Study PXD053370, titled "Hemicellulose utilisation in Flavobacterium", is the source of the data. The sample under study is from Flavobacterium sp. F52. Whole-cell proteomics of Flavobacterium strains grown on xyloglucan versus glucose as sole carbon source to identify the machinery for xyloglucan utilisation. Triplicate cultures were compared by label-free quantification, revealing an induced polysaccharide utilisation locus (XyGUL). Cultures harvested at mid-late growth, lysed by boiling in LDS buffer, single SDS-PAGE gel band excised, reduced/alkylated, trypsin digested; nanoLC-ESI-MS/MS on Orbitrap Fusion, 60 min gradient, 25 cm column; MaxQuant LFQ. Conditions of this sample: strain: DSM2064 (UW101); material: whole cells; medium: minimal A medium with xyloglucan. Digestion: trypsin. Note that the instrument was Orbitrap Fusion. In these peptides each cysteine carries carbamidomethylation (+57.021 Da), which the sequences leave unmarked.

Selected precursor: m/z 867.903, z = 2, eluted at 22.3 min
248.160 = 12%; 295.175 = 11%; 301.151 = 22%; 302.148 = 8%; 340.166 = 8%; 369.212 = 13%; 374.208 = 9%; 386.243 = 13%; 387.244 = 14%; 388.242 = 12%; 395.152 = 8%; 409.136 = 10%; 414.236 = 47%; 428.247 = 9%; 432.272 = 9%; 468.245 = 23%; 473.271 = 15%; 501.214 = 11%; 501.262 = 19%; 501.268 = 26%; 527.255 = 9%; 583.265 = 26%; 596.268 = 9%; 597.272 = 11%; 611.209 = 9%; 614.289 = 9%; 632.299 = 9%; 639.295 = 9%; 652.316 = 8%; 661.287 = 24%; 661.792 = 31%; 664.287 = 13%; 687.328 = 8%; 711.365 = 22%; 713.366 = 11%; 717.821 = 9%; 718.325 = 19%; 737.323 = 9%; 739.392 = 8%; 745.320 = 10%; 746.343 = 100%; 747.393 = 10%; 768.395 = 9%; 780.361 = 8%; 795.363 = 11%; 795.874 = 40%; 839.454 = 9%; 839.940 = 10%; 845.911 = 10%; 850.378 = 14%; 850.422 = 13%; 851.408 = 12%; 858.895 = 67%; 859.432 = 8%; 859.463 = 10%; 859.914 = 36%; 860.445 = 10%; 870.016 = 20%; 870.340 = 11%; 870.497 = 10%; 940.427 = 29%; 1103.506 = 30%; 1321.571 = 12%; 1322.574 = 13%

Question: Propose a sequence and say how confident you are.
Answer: SGVGISMYNDKN(+0.98)GYTK
ID confidence: confident

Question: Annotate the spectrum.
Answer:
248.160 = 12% [y2]; 295.175 = 11% [?]; 301.151 = 22% [b4]; 302.148 = 8% [?]; 340.166 = 8% [?]; 369.212 = 13% [?]; 374.208 = 9% [?]; 386.243 = 13% [?]; 387.244 = 14% [?]; 388.242 = 12% [?]; 395.152 = 8% [?]; 409.136 = 10% [?]; 414.236 = 47% [b5]; 428.247 = 9% [?]; 432.272 = 9% [?]; 468.245 = 23% [y4]; 473.271 = 15% [a6]; 501.214 = 11% [?]; 501.262 = 19% [?]; 501.268 = 26% [b6]; 527.255 = 9% [?]; 583.265 = 26% [y5]; 596.268 = 9% [?]; 597.272 = 11% [?]; 611.209 = 9% [?]; 614.289 = 9% [b7-H2O]; 632.299 = 9% [b7]; 639.295 = 9% [?]; 652.316 = 8% [?]; 661.287 = 24% [y11++]; 661.792 = 31% [y11++ isotope]; 664.287 = 13% [?]; 687.328 = 8% [?]; 711.365 = 22% [y6]; 713.366 = 11% [?]; 717.821 = 9% [y12++]; 718.325 = 19% [?]; 737.323 = 9% [y13-H2O++]; 739.392 = 8% [?]; 745.320 = 10% [?]; 746.343 = 100% [y13++]; 747.393 = 10% [?]; 768.395 = 9% [?]; 780.361 = 8% [?]; 795.363 = 11% [b8]; 795.874 = 40% [y14++]; 839.454 = 9% [?]; 839.940 = 10% [?]; 845.911 = 10% [?]; 850.378 = 14% [?]; 850.422 = 13% [?]; 851.408 = 12% [?]; 858.895 = 67% [prec-H2O++]; 859.432 = 8% [?]; 859.463 = 10% [?]; 859.914 = 36% [?]; 860.445 = 10% [?]; 870.016 = 20% [?]; 870.340 = 11% [?]; 870.497 = 10% [?]; 940.427 = 29% [y8]; 1103.506 = 30% [y9]; 1321.571 = 12% [y11]; 1322.574 = 13% [y11 isotope]

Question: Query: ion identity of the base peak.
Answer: What appears at m/z 746.343 is y13++, namely the last 13 residues (GISMYNDKNGYTK), charge 2+.